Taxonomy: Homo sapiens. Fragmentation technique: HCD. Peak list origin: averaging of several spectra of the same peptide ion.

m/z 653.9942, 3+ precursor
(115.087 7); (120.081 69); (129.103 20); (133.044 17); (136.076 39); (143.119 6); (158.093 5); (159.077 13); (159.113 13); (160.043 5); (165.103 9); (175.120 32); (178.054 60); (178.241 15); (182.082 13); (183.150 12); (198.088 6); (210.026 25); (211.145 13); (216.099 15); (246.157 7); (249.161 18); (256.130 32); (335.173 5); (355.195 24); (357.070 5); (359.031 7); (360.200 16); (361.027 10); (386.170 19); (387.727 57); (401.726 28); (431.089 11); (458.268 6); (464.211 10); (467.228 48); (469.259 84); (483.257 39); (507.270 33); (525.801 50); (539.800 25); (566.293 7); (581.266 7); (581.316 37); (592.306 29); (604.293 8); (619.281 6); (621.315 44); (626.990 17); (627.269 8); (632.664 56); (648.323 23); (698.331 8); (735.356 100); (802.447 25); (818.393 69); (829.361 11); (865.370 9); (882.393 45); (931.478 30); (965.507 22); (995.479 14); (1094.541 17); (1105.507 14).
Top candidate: FC(cam)RKPIYLM(ox)NNFNAR (confidence 0.99)
Modifications: carbamidomethylation on C2 and oxidation on M9; Matched intensity: 54%; Backbone bonds with an ion: 11 of 14; Residues the ladder does not order: F1-R3, P5-I6
Fragment ions: 175.120 -> y1, 246.157 -> y2, 360.200 -> y3, 507.270 -> y4, 621.315 -> y5, 735.356 -> y6, 882.393 -> y7, 995.479 -> y8, 464.211 -> b3, 592.306 -> b4, 802.447 -> b6, 401.726 -> b6^2, 965.507 -> b7, 483.257 -> b7^2, 539.800 -> b8^2, 158.093 -> y1-NH3, 604.293 -> y5-NH3, 818.393 -> y7-CH4SO, 865.370 -> y7-NH3, 931.478 -> y8-CH4SO, 1094.541 -> y9-CH4SO, 632.664 -> p-CH4SO^3, 648.323 -> p-NH3^3, 183.150 -> internal PI-CO, 211.145 -> internal PI, 120.081 -> F immonium, 133.044 -> C(cam) immonium, 136.076 -> Y immonium